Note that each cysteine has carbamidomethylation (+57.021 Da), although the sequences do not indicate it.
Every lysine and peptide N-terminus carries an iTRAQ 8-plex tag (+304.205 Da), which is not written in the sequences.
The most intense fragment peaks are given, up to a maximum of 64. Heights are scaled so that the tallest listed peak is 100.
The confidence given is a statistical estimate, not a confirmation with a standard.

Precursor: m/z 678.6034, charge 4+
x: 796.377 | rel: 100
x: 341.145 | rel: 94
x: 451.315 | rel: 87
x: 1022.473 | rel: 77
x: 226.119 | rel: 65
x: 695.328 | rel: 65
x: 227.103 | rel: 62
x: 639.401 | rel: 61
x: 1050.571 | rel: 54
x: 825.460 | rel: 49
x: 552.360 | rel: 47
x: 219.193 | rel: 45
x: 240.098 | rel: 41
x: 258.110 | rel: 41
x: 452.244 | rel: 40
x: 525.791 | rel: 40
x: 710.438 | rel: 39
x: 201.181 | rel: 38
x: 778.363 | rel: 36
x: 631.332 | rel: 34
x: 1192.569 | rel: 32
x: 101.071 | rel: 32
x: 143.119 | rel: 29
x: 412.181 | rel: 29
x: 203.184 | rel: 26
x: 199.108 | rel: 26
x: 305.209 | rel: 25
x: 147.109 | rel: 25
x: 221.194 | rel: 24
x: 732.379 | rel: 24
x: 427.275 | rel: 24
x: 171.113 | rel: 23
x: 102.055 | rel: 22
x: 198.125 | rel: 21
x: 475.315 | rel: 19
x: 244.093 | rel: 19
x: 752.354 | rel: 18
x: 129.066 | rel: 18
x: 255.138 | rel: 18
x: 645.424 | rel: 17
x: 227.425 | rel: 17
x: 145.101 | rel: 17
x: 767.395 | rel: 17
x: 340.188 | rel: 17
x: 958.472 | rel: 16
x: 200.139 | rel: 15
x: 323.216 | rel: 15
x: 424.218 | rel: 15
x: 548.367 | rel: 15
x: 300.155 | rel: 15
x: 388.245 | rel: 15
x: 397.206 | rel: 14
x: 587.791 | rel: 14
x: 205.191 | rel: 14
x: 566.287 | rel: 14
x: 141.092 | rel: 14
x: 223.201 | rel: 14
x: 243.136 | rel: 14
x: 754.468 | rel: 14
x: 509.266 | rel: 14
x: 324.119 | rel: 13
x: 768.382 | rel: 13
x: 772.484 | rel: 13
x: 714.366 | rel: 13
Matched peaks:
* 451.32 = y1+ +K
* 552.36 = y2+ +T
* 639.40 = y3+ +S
* 710.44 = y4+ +A
* 825.46 = y5+ +D
* 1050.57 = y7+ +PQ
* 525.79 = y7++
* 452.24 = b1+ +M[Oxidation]
* 509.27 = b2+ +G
* 566.29 = b3+ +G
* 695.33 = b4+ +E
* 796.38 = b5+ +T
* 1022.47 = b7+ +PE
* 1192.57 = b9+ +LG
* 631.33 = b4-CH4SO+
* 732.38 = b5-CH4SO+
* 778.36 = b5-H2O+
* 958.47 = b7-CH4SO+
* 768.38 = a5+
* 244.09 = int. GGE
* 300.16 = int. ELG
* 341.15 = int. PQD
* 397.21 = int. PELG
* 412.18 = int. PQDA
* 101.07 = imm(Q)
* 102.06 = imm(E)
* 305.21 = whole tag
Top hit: M[Oxidation]GGETPELGLEQVPQDASTK
Probability: 99%
Modified residues: oxidation on M1
Molecular formula: C101[13C]14H191N29[15N]2O41S
Precursor mass error: -3.7 ppm
Intensity explained: 56%
Bonds covered: 13 of 19
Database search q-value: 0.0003
Source protein: Apoptosis regulator BAX (BAX, A0A8C2RAI5)
Residues: 26-45
Organism: Capra hircus
Precursor neutral mass: 2710.384 Da
Order taken from the database: P6-E7, L8-G9, L10-V13, P14-Q15

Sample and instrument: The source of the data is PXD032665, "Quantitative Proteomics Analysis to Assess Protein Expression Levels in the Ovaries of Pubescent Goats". In terms of species, the sample is from Capra hircus. The sample was digested using trypsin. Which instrument? Q Exactive HF.